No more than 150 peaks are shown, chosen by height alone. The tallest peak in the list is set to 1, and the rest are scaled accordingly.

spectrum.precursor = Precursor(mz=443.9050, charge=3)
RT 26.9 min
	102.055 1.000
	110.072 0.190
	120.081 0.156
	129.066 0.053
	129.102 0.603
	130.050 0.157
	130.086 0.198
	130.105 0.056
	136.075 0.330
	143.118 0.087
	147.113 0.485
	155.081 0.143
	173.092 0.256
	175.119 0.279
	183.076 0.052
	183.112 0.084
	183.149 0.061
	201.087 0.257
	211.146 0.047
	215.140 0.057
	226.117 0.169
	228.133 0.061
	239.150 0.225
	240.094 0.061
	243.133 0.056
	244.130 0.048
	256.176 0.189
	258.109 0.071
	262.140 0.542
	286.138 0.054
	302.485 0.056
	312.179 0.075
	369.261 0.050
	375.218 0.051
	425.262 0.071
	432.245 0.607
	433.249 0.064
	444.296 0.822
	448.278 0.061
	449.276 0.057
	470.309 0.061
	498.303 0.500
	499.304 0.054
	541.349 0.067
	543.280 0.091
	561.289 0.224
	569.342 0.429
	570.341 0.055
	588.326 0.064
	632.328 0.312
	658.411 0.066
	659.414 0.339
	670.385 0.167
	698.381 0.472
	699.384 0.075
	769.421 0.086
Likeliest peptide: VRLEAEAEGLDK
Assignment confidence: firm
Molecular formula: C56H96N16O21
Share of listed intensity explained: 69%
Bonds covered: 9 of 11
Precursor neutral mass: 1328.693 Da
Order taken from the database: V1-R2, G9-L10
Identified fragments:
| m/z | ion |
|---|---|
| 102.055 | imm(E) |
| 432.245 | y4 |
| 129.102 | y1-H2O |
| 262.140 | y2 |
| 498.303 | b4 |
| 147.113 | y1 |
| 698.381 | b6 |
| 569.342 | b5 |
| 632.328 | y6 |
| 201.087 | internal EA |
| 173.092 | internal EA-CO |
| 239.150 | b2-NH3 |
| 561.289 | y5 |
| 130.086 | y1-NH3 |
| 256.176 | b2 |
| 670.385 | a6 |
| 120.081 | b2-NH3(2+) |
| 543.280 | y5-H2O |
| 769.421 | b7 |
| 699.384 | b6 13C |
| 258.109 | internal AEG |
| 541.349 | a5 |
| 433.249 | y4 13C |
| 470.309 | a4 |
| 215.140 | internal LE-CO |
| 130.105 | y1-H2O 13C |
| 243.133 | internal LE |
| 570.341 | b5 13C |
| 286.138 | internal GLD |
| 499.304 | b4 13C |
| 183.076 | internal EA-H2O |
| 369.261 | b3 |
| 244.130 | y2-H2O |

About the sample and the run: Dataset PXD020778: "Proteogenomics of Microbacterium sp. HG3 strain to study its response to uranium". Derived from Microbacterium sp. The sample: strain: HG3. The protein sample was treated with trypsin for digestion. Acquisition instrument: Q Exactive HF.